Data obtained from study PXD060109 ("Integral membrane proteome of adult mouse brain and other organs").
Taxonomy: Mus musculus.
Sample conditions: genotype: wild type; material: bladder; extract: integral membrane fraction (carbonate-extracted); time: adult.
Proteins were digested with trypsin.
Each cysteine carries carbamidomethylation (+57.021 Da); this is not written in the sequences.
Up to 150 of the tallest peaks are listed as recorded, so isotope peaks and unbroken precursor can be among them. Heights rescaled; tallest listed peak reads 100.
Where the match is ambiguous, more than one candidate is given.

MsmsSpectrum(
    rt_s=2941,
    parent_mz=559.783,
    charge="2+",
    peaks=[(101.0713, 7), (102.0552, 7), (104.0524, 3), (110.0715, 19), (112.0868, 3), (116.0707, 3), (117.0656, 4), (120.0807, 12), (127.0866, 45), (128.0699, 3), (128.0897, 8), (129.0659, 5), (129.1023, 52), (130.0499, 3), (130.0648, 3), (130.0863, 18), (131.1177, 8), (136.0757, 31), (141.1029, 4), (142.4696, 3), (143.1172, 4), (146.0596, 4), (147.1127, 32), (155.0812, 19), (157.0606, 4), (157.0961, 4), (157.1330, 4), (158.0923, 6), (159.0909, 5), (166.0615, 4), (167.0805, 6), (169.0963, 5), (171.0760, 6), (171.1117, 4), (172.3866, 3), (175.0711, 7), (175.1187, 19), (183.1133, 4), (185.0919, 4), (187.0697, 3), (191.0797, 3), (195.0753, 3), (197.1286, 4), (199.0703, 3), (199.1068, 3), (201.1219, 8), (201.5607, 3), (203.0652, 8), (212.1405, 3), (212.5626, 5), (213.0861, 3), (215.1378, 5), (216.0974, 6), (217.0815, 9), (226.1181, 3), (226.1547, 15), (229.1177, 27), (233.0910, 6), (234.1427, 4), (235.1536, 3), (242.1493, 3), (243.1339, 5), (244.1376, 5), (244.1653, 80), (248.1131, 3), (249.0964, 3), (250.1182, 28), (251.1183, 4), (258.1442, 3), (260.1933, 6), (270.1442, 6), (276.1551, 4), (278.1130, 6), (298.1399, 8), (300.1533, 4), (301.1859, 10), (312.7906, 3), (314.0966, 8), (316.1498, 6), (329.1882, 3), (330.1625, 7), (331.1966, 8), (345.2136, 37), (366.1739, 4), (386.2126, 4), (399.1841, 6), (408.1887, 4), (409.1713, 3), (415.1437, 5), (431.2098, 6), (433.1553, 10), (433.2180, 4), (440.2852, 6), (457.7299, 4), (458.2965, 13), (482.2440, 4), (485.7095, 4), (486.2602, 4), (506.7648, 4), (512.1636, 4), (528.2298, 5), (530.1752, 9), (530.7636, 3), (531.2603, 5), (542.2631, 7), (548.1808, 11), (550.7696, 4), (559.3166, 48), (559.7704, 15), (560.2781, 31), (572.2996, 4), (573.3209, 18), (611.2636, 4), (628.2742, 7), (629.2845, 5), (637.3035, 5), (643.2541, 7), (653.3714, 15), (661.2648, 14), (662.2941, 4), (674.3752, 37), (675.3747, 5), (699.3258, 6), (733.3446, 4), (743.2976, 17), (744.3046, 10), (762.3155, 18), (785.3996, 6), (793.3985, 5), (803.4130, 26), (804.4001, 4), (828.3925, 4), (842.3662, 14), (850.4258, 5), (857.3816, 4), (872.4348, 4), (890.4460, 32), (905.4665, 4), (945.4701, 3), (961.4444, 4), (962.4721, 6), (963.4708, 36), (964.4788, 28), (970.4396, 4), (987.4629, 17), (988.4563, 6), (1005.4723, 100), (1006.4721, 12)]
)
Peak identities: imm. E at 102.06; y1-H2O at 129.10; y1-NH3 at 130.09; y1 at 147.11; internal-TP-CO at 171.11; internal-N(deam)S-CO at 175.07; internal-IT-H2O at 197.13; internal-SE-H2O at 199.07; internal-TP at 199.11; a2 at 201.12; internal-N(deam)S at 203.07; internal-IT at 215.14; internal-SE at 217.08; y2-H2O at 226.15; b2 at 229.12; y2 at 244.17; b3-H2O at 298.14; b3 at 316.15; y3 at 345.21; internal-TDIT at 431.21; internal-N(deam)SET at 433.16; y4-H2O at 440.29; y4 at 458.30; b5-H2O at 528.23; y5 at 573.32; b6-H2O at 643.25; b6 at 661.26; y6 at 674.38; y6 isotope at 675.37; y7-H2O at 785.40; y7 at 803.41; b8-H2O at 857.38; y8-H2O at 872.43; y8 at 890.45; y9-H2O at 987.46; y9 at 1005.47; y9 isotope at 1006.47
Call: LN(deam)SETDITPK
ID confidence: 99%
Mods: deamidation on N2
Intensity explained: 44%
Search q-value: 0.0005
Protein: Myoferlin (Myof, Q69ZN7)
Protein positions: 1225-1234
Species: Mus musculus
Precursor neutral mass: 1117.551 Da